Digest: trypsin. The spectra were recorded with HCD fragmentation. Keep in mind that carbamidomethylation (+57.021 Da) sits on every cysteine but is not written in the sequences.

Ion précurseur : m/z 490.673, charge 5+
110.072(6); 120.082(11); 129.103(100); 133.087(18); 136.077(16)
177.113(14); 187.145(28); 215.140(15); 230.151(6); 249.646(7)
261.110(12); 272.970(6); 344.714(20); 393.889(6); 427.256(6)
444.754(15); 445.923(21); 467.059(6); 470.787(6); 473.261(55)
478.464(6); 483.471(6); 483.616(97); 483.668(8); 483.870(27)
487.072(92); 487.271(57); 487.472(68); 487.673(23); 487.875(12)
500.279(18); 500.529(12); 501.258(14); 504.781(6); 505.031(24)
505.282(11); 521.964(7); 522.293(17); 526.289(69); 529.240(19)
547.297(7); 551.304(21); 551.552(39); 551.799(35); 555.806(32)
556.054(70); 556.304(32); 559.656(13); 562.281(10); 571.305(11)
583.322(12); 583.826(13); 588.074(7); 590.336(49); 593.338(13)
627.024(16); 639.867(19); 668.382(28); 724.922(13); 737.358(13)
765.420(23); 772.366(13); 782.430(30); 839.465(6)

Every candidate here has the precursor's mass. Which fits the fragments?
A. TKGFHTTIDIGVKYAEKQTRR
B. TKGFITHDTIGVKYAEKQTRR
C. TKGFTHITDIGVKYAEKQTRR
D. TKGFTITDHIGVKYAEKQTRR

The answer is TKGFHTTIDIGVKYAEKQTRR, option A.

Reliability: firm, 99%
Matched peaks: 110.072 immonium H; 120.082 immonium F; 136.077 immonium Y; 187.145 int. TI-28; 215.140 int. TI; 230.151 b2; 344.714 y5^2+; 393.889 y9^3+; 444.754 y7^2+; 445.923 y11^3+; 483.616 y12^3+; 487.072 prec-18^5+; 487.271 prec-17^5+; 487.472 prec-17^5+ M+1; 487.673 prec-17^5+ M+2; 487.875 prec-17^5+ M+3; 501.258 b9^2+; 521.964 y13^3+; 526.289 y8^2+; 559.656 y14^3+; 571.305 b5; 590.336 y9^2+; 593.338 y15^3+; 627.024 y16^3+; 639.867 y10^2+; 668.382 y11^2+; 724.922 y12^2+; 782.430 y13^2+